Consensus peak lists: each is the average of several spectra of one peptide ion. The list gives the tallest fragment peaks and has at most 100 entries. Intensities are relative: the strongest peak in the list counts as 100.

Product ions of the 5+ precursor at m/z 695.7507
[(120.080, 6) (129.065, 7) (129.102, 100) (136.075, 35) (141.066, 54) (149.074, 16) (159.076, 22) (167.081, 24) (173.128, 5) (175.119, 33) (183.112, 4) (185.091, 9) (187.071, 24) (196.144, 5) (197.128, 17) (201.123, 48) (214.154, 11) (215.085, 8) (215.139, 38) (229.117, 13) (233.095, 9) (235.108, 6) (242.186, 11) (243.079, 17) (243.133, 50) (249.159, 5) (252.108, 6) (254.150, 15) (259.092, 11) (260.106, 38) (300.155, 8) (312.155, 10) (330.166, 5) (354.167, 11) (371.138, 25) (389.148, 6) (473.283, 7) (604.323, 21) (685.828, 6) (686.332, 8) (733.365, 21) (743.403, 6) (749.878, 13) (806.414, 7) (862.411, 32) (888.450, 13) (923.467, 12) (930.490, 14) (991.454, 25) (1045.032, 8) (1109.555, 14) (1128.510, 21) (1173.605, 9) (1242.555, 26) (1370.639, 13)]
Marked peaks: [(175.119, "y1 +R"), (473.283, "y4 +NAL"), (604.323, "y5 +M"), (733.365, "y6 +E"), (862.411, "y7 +E"), (991.454, "y8 +E"), (1128.510, "y9 +H"), (1242.555, "y10 +N"), (1370.639, "y11 +K"), (685.828, "y11++"), (749.878, "y12++ +K"), (806.414, "y13++ +L"), (923.467, "y15++ +AY"), (187.071, "b2 +AD"), (300.155, "b3 +L"), (159.076, "a2"), (312.155, "int(IES-H2O)"), (330.166, "int(IES)"), (371.138, "int(EMQ-H2O)"), (389.148, "int(EMQ)"), (136.075, "imm. Y"), (686.332, "y11++ isotope")]
Best match: ADLEMQIESLKEELAYLKKNHEEEMNALR
Probability correct: 0.99
Also possible: none close
Mods: none; Intensity explained: 39%; Protein: Keratin, type I cytoskeletal 14 (KRT14, P02533); Residues: 233-261; Taxon: Homo sapiens

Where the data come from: Source species: Homo sapiens. The technique used to fragment the peptides was HCD.